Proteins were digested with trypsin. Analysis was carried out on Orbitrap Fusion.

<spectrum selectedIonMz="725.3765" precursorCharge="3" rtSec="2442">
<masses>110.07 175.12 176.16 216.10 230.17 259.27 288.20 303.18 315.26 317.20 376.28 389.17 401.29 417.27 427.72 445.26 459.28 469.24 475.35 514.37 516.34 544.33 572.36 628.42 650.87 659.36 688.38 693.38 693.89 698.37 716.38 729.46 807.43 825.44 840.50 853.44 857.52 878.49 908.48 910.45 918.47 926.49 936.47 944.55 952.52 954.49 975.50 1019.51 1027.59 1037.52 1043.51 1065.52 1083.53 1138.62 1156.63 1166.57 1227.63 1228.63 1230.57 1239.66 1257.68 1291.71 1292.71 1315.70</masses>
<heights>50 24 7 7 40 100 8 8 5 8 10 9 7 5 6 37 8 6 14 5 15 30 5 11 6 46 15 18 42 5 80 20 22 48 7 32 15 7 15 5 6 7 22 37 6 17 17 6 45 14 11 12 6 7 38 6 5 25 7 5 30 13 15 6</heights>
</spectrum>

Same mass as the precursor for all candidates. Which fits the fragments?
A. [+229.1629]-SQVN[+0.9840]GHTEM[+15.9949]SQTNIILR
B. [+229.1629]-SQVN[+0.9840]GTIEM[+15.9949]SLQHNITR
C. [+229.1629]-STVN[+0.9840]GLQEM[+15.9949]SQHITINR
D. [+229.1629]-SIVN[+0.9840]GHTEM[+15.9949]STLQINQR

A

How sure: 99%
Peak identities:
716.38 b5
110.07 immonium H
825.44 a6
659.36 b4
1027.59 y9-64
230.17 whole tag
1156.63 y10-64
944.55 y8
445.26 b2
853.44 b6
544.33 b3
1257.68 y11-64
175.12 y1
936.47 b7-18
729.46 y6
954.49 b7
857.52 y7
516.34 a3
688.38 a5
1065.52 b8-18
628.42 y5
317.20 b1
288.20 y2
840.50 y7-17
216.10 int. SQ
401.29 y3
926.49 a7
1230.57 b9
1166.57 b9-64
1083.53 b8
698.37 b5-18
417.27 a2
514.37 y4